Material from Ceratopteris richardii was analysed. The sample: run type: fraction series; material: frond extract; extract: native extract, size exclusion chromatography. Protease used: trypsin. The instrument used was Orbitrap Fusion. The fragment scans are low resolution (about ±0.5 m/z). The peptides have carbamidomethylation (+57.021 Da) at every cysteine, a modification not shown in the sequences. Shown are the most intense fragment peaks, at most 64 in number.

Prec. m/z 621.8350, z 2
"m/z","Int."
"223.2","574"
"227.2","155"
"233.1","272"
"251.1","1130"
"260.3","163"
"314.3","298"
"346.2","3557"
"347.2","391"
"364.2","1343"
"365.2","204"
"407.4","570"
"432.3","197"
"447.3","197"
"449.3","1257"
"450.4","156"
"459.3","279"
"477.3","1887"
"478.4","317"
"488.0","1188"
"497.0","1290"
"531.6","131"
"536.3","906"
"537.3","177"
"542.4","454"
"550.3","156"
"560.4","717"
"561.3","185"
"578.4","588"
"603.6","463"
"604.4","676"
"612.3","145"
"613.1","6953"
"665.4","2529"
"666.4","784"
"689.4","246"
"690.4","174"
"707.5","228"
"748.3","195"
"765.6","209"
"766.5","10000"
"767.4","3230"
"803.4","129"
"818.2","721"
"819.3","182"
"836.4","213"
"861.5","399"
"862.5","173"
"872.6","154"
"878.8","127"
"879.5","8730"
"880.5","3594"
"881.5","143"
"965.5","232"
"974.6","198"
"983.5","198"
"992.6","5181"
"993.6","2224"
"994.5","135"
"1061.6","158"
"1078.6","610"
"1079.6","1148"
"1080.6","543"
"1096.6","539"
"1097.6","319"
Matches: {"YSILTEEFLK": 0.99}
Formula: C59H91N11O18; Calculated monoisotopic mass: 1241.6544 Da; Explained intensity: 91%; Cleavages seen: 9 of 9; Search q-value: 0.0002; Order not shown by the fragments: none
Labelled peaks:
m/z 766.5: y6
m/z 879.5: y7
m/z 613.1: precursor-H2O++
m/z 992.6: y8
m/z 880.5: y7 13C
m/z 346.2: b3-H2O
m/z 767.4: y6 13C
m/z 665.4: y5
m/z 993.6: y8 13C
m/z 477.3: b4
m/z 364.2: b3
m/z 497.0: y8++
m/z 449.3: a4
m/z 488.0: y8-H2O++
m/z 1079.6: y9
m/z 251.1: b2
m/z 536.3: y4
m/z 666.4: y5 13C
m/z 560.4: b5-H2O
m/z 1078.6: b9-H2O
m/z 578.4: b5
m/z 223.2: a2
m/z 407.4: y3
m/z 1080.6: y9 13C
m/z 1096.6: b9
m/z 861.5: y7-H2O
m/z 1097.6: b9 13C
m/z 478.4: b4 13C
m/z 459.3: b4-H2O
m/z 233.1: b2-H2O
m/z 689.4: b6-H2O
m/z 965.5: b8-H2O
m/z 707.5: b6
m/z 836.4: b7
m/z 365.2: b3 13C
m/z 983.5: b8
m/z 561.3: b5-H2O 13C
m/z 537.3: y4 13C
m/z 260.3: y2